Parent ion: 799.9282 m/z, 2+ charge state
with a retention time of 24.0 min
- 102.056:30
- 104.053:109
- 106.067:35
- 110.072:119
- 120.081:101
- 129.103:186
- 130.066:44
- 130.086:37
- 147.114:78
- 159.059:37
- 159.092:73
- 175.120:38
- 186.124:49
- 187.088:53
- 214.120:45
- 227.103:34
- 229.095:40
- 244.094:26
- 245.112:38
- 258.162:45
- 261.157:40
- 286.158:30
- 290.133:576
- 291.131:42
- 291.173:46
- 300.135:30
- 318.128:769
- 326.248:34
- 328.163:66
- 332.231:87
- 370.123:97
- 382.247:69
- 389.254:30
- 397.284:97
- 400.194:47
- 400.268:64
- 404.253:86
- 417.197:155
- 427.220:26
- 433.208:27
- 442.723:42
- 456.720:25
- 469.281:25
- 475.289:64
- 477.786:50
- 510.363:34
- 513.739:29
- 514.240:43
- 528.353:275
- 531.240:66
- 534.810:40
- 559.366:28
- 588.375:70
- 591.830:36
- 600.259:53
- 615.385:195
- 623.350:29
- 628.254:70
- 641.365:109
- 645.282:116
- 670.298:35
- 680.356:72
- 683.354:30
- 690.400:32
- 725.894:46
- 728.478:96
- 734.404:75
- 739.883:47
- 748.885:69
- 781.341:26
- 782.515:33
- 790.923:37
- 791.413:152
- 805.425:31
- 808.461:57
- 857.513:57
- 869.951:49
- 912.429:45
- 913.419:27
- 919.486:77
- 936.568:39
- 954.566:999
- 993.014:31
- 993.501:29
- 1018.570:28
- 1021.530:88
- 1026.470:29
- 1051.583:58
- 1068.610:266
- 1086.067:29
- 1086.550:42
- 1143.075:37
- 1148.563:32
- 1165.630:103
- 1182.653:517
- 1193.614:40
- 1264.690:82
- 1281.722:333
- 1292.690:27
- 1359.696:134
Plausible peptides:
1. MWVNNPELSPVGKK (confidence 0.99)
Calculated monoisotopic mass: 1597.8286 Da
Share of listed intensity explained: 69%
Cleavages seen: 10 of 13
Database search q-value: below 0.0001
Source protein: Periplasmic [NiFe] hydrogenase large subunit (hysA, Q72AS3)
Residues: 334-347
Organism: Nitratidesulfovibrio vulgaris
Measured neutral mass: 1597.842 Da
Stretches of unproven order: E7-L8, P10-V11, G12-K13
Annotated peaks: 102.056 immonium E | 104.053 immonium M | 129.103 y1-H2O+ | 130.086 y1-NH3+ | 147.114 y1+ | 159.092 immonium W | 186.124 internal GK | 214.120 internal VN | 227.103 internal PE | 229.095 internal NN | 258.162 internal WV-CO | 286.158 internal WV | 290.133 a2+ | 318.128 b2+ | 328.163 internal VNN | 332.231 y3+ | 382.247 internal PVGK | 417.197 b3+ | 427.220 internal PELS | 477.786 y9++ | 514.240 internal WVNN | 528.353 y5+ | 531.240 b4+ | 534.810 y10++ | 591.830 y11++ | 615.385 y6+ | 628.254 b5-NH3+ | 641.365 y12++ | 645.282 b5+ | 725.894 y13-NH3++ | 734.404 y13++ | 790.923 p-H2O++ | 791.413 p-NH3++ | 857.513 y8+ | 954.566 y9+ | 1051.583 y10-NH3+ | 1068.610 y10+ | 1165.630 y11-NH3+ | 1182.653 y11+ | 1264.690 y12-NH3+ | 1281.722 y12+

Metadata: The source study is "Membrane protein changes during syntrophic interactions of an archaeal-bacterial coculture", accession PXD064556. Species in the dataset: Nitratidesulfovibrio vulgaris str. Hildenborough and Methanococcus maripaludis S2. Recorded for this sample: material: whole cells; medium: CCMA medium, anaerobic, 37 °C; time: stationary phase. Cleaved with trypsin. Which instrument and fragmentation? Orbitrap Exploris 480 and HCD.